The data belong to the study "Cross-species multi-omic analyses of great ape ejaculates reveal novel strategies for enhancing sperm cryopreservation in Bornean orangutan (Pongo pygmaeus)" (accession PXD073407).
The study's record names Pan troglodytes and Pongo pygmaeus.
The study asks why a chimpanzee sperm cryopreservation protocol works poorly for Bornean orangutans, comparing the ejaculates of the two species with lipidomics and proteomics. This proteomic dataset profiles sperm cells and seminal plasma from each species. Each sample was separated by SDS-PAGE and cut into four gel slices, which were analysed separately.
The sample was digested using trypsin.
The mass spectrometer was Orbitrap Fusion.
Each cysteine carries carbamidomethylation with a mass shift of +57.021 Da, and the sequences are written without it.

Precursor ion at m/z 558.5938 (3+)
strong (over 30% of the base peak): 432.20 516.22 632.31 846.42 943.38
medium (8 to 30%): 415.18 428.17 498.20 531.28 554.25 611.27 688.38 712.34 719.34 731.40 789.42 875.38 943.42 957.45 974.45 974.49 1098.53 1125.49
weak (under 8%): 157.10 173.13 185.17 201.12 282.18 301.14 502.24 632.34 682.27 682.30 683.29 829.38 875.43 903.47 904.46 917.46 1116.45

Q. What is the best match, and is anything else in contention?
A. {"HYTNPSQDVTVPCR": "confident"}

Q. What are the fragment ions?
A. 201.12 (internal-VT); 415.18 (y(3)-NH3); 432.20 (y(3)); 498.20 (b(4)-H2O); 516.22 (b(4)); 531.28 (y(4)); 632.31 (y(5)); 682.30 (b(6)-H2O); 731.40 (y(6)); 829.38 (y(7)-NH3); 846.42 (y(7)); 943.38 (b(8)); 957.45 (y(8)-NH3); 974.49 (y(8)); 1125.49 (b(10)-H2O)